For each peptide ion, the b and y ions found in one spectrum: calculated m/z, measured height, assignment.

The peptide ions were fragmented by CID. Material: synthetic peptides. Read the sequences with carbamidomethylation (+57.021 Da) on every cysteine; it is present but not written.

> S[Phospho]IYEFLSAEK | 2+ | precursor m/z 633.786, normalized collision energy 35
276.1554	10	y2
281.0897	10	b2
347.1925	27	y3
347.6921	4	y6++
412.2134	4	y7++
434.2245	100	y4
444.1530	27	b3
493.7451	38	y8++
547.3086	45	y5
550.2871	3	y9++
573.1956	22	b4
694.3770	68	y6
720.2640	16	b5
823.4196	60	y7
833.3481	11	b6
920.3801	5	b7
986.4829	62	y8
991.4172	4	b8
1120.4598	8	b9

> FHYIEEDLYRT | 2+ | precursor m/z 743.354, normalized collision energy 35
276.1666	4	y2
285.1346	59	b2
439.2299	8	y3
448.1979	51	b3
552.3140	19	y4
561.2820	11	b4
601.2904	1	y9++
667.3409	14	y5
669.8199	21	y10++
683.8250	70	b10++
690.3246	12	b5
796.3835	17	y6
819.3672	6	b6
925.4261	41	y7
934.3941	11	b7
1038.5103	53	y8
1047.4781	5	b8
1201.5735	100	y9
1210.5415	5	b9

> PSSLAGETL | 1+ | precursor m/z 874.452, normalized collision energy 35
272.1241	4	b3
385.2082	10	b4
456.2453	38	b5
490.2508	7	y5
513.2667	6	b6
603.3348	9	y6
642.3093	100	b7
690.3668	15	y7
743.3570	87	b8
777.3989	2	y8

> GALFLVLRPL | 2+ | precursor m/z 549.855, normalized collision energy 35
229.1547	43	y2
385.2558	14	y3
389.2183	1	b4
435.7816	22	b8++
484.3080	2	b9++
485.8260	1	y8++
498.3398	9	y4
502.3024	5	b5
521.3446	2	y9++
597.4083	6	y5
601.3708	7	b6
710.4923	4	y6
714.4549	12	b7
857.5607	1	y7
870.5560	100	b8

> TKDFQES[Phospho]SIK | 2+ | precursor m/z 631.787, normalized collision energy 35
230.1499	37	b2
260.1969	9	y2
310.6556	5	b5++
345.1768	37	b3
347.2289	29	y3
386.1678	2	y6++
458.6761	3	b7++
492.2453	17	b4
502.1920	5	b8++
514.2272	28	y4
517.2155	10	y8++
558.7341	13	b9++
581.2630	15	y9++
620.3038	28	b5
643.2698	5	y5
749.3464	27	b6
771.3284	4	y6
916.3448	2	b7
918.3969	44	y7
1003.3768	3	b8
1033.4238	100	y8
1116.4609	21	b9

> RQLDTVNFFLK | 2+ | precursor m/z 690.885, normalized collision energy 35
260.1969	28	y2
285.1670	4	b2
334.6920	1	y5++
357.2007	4	b6++
398.2510	6	b3
407.2653	26	y3
414.2221	9	b7++
487.7563	51	b8++
492.2635	1	y8++
513.2780	87	b4
554.3337	14	y4
561.2905	11	b9++
612.8348	8	y10++
614.3256	12	b5
617.8326	6	b10++
668.3766	44	y5
713.3940	25	b6
767.4450	4	y6
827.4370	64	b7
868.4927	55	y7
974.5054	82	b8
983.5197	4	y8
1096.6038	2	y9
1121.5739	100	b9
1224.6624	8	y10
1234.6578	73	b10

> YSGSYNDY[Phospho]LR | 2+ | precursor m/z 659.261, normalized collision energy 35
251.1026	22	b2
288.2030	15	y2
308.1241	4	b3
380.6549	1	y5++
395.1561	11	b4
462.1866	20	y6++
505.7026	10	y7++
531.2327	41	y3
534.2133	65	y8++
558.2195	16	b5
577.7293	62	y9++
646.2596	46	y4
672.2624	5	b6
760.3026	100	y5
787.2893	14	b7
923.3658	75	y6
1010.3979	27	y7
1030.3190	4	b8
1067.4193	91	y8
1143.4031	6	b9
1154.4514	15	y9

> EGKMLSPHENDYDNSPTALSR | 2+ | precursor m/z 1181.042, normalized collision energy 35
375.2350	2	y3
446.2068	5	b4
547.3198	1	y5
559.2908	6	b5
644.3726	19	y6
646.3229	14	b6
731.4046	16	y7
743.3756	2	b7
809.8582	13	y14++
845.4476	93	y8
858.3846	11	y15++
880.4346	4	b8
901.9006	7	y16++
958.4100	9	b17++
960.4745	12	y9
993.9285	3	b18++
1009.4772	14	b9
1023.9629	26	y18++
1088.0104	23	y19++
1093.9866	1	b20++
1116.5211	29	y20++
1123.5378	79	y10
1238.5470	40	b11
1352.6077	34	y12
1401.6104	6	b12
1481.6503	21	y13
1516.6373	40	b13
1618.7092	13	y14
1630.6802	5	b14
1715.7620	100	y15
1717.7123	11	b15
1802.7939	36	y16
1915.8781	10	y17
1986.8499	3	b18

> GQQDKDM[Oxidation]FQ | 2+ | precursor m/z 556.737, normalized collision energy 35
186.0873	23	b2
294.1448	33	y2
314.1459	17	b3
342.6547	2	y5++
410.1687	12	b7++
429.1729	16	b4
441.1802	9	y3
464.1975	73	y7++
483.7029	39	b8++
528.2267	12	y8++
672.2947	11	b6
684.3021	22	y5
799.3291	52	y6
819.3301	44	b7
927.3876	94	y7
966.3986	100	b8